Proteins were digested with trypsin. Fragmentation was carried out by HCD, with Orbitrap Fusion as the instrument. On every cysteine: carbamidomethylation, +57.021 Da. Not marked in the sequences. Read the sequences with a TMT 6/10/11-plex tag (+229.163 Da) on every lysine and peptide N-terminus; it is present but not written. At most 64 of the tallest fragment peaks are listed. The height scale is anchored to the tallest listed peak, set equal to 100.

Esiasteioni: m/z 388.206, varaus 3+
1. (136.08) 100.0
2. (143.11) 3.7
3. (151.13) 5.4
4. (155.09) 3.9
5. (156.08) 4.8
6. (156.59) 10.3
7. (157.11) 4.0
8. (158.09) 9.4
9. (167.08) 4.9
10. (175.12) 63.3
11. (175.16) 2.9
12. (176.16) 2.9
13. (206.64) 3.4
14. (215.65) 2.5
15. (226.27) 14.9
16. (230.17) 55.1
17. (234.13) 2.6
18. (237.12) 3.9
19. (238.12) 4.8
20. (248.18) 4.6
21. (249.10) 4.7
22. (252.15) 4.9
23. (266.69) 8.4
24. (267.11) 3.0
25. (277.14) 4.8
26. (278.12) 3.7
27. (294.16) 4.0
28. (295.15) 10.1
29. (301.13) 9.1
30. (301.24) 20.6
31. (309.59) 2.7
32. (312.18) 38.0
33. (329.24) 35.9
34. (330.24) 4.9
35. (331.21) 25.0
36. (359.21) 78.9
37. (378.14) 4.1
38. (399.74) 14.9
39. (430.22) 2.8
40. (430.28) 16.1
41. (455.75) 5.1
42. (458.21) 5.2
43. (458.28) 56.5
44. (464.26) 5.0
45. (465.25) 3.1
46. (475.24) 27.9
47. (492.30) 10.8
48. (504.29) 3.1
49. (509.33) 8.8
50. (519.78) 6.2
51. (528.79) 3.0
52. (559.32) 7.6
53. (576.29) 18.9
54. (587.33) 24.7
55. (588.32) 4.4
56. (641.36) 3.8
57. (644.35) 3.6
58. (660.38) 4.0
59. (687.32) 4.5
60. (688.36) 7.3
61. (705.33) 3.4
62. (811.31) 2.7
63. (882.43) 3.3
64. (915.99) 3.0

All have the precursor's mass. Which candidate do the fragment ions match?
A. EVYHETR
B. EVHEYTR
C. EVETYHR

The answer is C, EVETYHR.

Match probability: 0.99
Fragment ions: 136.08 Y immonium | 359.21 b1 | 175.12 y1 | 458.28 b2 | 230.17 whole tag | 312.18 y2 | 475.24 y3 | 331.21 a1 | 587.33 b3 | 576.29 y4 | 430.28 a2 | 156.59 y2^2 | 295.15 y2-NH3 | 158.09 y1-NH3 | 301.13 internal YH | 559.32 a3 | 688.36 b4 | 238.12 y3^2 | 687.32 y5-H2O | 294.16 y2-H2O | 157.11 y1-H2O | 660.38 a4 | 705.33 y5